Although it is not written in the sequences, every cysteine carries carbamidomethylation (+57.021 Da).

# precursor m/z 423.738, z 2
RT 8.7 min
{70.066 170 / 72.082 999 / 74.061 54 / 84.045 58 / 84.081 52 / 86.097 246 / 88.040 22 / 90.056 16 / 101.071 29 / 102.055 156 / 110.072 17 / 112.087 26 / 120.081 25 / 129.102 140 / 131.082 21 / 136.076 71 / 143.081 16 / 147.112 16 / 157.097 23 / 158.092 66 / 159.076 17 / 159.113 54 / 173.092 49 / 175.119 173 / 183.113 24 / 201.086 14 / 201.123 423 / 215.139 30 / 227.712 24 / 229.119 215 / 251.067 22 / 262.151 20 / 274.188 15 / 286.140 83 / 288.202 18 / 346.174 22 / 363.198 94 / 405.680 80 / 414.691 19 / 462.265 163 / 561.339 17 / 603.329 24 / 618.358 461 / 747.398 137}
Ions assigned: imm(V) (72.082); imm(T) (74.061); imm(E-H2O) (84.045); imm(E) (102.055); imm(R-NH3) (112.087); int. GV-CO (129.102); int. GV (157.097); y1-NH3 (158.092); y1 (175.119); a2 (201.123); b2 (229.119); y2 (262.151); b3 (286.140); y3-NH3 (346.174); y3 (363.198); y4 (462.265); y5 (561.339); y6 (618.358); y7 (747.398)
Top hit: VEGVVTSR (confidence 0.99)
Mods: none
Share of listed intensity explained: 75%
Bond coverage: 7 of 7
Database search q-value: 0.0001
Protein match: Organic solvent tolerance protein (MXAN_2708, Q1D8U8)
Residues: 847-854
Species: Myxococcus xanthus
Observed mass: 845.461 Da
Order not fixed by the main ion series: none

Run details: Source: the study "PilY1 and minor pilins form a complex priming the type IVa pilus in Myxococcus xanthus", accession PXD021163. The biological material was derived from Myxococcus xanthus DK 1622. Sample details: strain: DK1622 derivative. The enzyme used for digestion was trypsin. Data acquired on Q Exactive.